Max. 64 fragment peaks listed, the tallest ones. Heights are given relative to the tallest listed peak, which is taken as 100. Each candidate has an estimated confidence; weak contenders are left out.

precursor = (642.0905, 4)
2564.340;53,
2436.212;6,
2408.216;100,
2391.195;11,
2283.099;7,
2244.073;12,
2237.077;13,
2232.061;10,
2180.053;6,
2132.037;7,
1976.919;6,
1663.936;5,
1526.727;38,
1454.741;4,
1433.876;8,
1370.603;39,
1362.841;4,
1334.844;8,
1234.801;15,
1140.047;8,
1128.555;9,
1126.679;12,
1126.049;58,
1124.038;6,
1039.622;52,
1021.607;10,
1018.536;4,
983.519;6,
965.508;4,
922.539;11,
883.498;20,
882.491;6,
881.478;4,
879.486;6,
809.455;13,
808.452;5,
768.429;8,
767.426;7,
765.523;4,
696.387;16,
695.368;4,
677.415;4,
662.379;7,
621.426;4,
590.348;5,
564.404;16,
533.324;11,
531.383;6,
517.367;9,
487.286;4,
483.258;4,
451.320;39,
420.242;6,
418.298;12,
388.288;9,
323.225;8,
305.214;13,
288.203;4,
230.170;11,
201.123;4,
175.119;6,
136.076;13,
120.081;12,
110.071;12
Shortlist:
#1 [+304.2071]-AGTQIENIEEDFRDGLK[+304.2071] with a sodium ion in place of a proton (+21.982 Da) (unlocalised), 0.40
#2 another sequence or form, 0.60
Fragment matches:
120.081: imm. F
305.214: tag ion
451.320: y1
564.404: y2
621.426: y3
662.379: b4
1021.607: y6-H2O
1039.622: y6
1526.727: b11

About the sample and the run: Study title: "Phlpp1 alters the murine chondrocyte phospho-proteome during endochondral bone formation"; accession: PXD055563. Sample origin: Mus musculus. Conditions of this sample: material: chondrocytes; extract: total protein (unenriched); fraction: 06. Digested with trypsin. Analysis was carried out on Orbitrap Fusion Lumos.